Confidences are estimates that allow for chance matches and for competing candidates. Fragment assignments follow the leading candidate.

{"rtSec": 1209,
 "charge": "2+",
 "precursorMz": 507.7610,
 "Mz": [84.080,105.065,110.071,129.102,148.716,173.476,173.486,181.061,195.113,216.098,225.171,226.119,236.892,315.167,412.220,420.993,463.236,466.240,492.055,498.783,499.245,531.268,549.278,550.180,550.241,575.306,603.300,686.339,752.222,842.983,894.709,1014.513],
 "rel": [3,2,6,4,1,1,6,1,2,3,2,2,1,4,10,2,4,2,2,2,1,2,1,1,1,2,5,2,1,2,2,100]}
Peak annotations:
315.167,y3 +PQA
412.220,y4 +P
549.278,y5 +H
686.339,y6 +H
216.098,b2 +SQ
466.240,b4 +IH
603.300,b5 +H
463.236,b8^2+ +PPQ
575.306,a5
499.245,precursor-NH3^2+
1014.513,precursor
110.071,imm(H)
Interpretation: SQIHHPPQA
Posterior probability: 0.99
Modifications: none; Theoretical neutral mass: 1013.5043 Da; Explained intensity: 78%; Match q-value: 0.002; Protein: Erbin (ERBIN, Q96RT1); Location: 1271-1279; Taxon: Homo sapiens; Order not shown by the fragments: S1-Q2, P7-Q8

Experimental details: Biological source: Homo sapiens. Sample conditions: run type: fraction series; strain: SK-N-MC expressing HLA-A*02:01; material: cells; health: Ewing sarcoma; treatment: untreated; extract: HLA class I peptides (bb7.2 immunoprecipitation); fraction: 8. Measurement was carried out with no protease digestion. The mass spectrometer used for acquisition was Orbitrap Fusion.